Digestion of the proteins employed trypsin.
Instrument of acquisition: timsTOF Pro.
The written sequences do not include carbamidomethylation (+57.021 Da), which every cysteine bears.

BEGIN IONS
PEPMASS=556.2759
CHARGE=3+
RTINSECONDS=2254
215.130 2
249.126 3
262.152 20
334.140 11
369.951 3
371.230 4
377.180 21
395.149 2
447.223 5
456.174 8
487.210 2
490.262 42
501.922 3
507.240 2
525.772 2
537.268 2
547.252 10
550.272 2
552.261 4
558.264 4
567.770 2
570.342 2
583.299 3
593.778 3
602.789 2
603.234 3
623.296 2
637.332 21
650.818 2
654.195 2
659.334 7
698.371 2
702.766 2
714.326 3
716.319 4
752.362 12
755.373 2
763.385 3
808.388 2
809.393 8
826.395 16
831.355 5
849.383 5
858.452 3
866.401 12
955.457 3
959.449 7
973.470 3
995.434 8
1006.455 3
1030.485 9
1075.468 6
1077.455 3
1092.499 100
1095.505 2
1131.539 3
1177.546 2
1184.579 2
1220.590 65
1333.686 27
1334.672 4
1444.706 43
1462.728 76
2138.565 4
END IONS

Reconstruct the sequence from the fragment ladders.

Precursor record: m/z 556.2759 | charge 3+ | neutral mass 1665.806 Da.

y ions: C-terminus first, starting mass water plus a proton (19.018):
y2 262.152: +243.134 = a mass that would fit D + K, or R + S
y3 377.180: +115.028 = D
y4 490.262: +113.082 = L/I
y5 637.332: +147.070 = F
y6 752.362: +115.030 = D
y7 866.401: +114.039 = N
y8 995.434: +129.033 = E
y9 1092.499: +97.065 = P
y10 1220.590: +128.091 = K
y11 1333.686: +113.096 = L/I
y12 1462.728: +129.042 = E
From the end of the y ladder to the whole peptide (MH+): 204.09 = a mass that would fit F + G

The b-ion series, read from the N-terminus, with a start of 1.007 (one proton):
b(n) 334.140: +333.133 = a mass that would fit F + W, or M(+15.99) + W
b(n) 447.223: +113.083 = L/I
b(n) 1030.485: +583.262 = an open gap
b(n) 1177.546: +147.061 = F

So far the sequence reads [gap 204.09]ELKPENDFLD[gap 243.134], with masses in place of the unread parts. Mass does not tell L from I, so L stands for either.

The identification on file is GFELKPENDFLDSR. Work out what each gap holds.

204.09 = GF (calculated 204.090)
243.134 = SR (calculated 243.133)
The whole peptide comes to 1665.800 Da, against 1665.806 measured.

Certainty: secure, 99%
Fragment annotation:
  262.15 y2+
  377.18 y3+
  490.26 y4+
  637.33 y5+
  752.36 y6+
  866.40 y7+
  995.43 y8+
  1092.50 y9+
  1220.59 y10+
  1333.69 y11+
  1462.73 y12+
  537.27 y13+++
  334.14 b3+
  447.22 b4+
  1030.49 b9+
  1177.55 b10+
  849.38 y7-NH3+
  1075.47 y9-NH3+
  1444.71 y12-H2O+
  507.24 b9-NH3++
  550.27 parent-H2O+++
  371.23 internal ELK
  456.17 internal PEND